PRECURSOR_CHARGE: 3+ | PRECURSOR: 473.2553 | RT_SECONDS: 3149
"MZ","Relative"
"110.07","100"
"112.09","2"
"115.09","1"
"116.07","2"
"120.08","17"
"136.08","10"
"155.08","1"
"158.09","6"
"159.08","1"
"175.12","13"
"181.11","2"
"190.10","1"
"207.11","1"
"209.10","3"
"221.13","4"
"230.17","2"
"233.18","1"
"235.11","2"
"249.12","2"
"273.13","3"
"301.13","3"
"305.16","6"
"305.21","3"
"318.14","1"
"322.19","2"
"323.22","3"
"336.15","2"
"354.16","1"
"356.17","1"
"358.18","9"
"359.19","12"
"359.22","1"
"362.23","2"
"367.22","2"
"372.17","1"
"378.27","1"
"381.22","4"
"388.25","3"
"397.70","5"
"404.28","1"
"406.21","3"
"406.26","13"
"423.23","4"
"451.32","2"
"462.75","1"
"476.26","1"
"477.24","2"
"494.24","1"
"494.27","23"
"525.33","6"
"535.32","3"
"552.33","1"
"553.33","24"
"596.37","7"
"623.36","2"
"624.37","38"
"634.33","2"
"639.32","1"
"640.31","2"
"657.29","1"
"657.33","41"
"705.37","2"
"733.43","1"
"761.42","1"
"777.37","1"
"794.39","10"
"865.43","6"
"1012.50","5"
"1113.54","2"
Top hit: [+304.2071]-TFAHYATFR
How sure: 0.99
Elemental formula: C61[13C]7H97N15[15N]2O16
Calculated monoisotopic mass: 1416.7475 Da
Mass error: -2.4 ppm
Protein: Ficolin-3 (FCN3, O75636)
Order taken from the database: none
Explained peaks: 110.07 = Imm-H, 112.09 = Imm-R-NH3, 120.08 = Imm-F, 136.08 = Imm-Y, 158.09 = y1-NH3, 175.12 = y1, 181.11 = int. AH-CO, 207.11 = int. YA-CO, 209.10 = int. AH, 221.13 = int. TF-CO, 235.11 = int. YA, 249.12 = int. TF, 273.13 = int. HY-CO, 301.13 = int. HY, 305.16 = y2-NH3, 305.21 = cleaved tag, 318.14 = int. YAT-H2O, 322.19 = y2, 336.15 = int. YAT, 356.17 = int. FAH, 372.17 = int. AHY, 378.27 = a1, 381.22 = b4²⁺, 397.70 = y6²⁺, 406.21 = y3-NH3, 406.26 = b1, 423.23 = y3, 462.75 = b5²⁺, 476.26 = y4-H2O, 477.24 = y4-NH3, 494.27 = y4, 525.33 = a2, 535.32 = b2-H2O, 553.33 = b2, 596.37 = a3, 624.37 = b3, 639.32 = y5-H2O, 640.31 = y5-NH3, 657.33 = y5, 733.43 = a4, 761.42 = b4, 777.37 = y6-NH3, 794.39 = y6, 865.43 = y7, 1012.50 = y8

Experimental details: The sample was obtained from Homo sapiens. Proteins were digested with trypsin. Spectra were acquired by HCD fragmentation; the instrument was Orbitrap Exploris 480.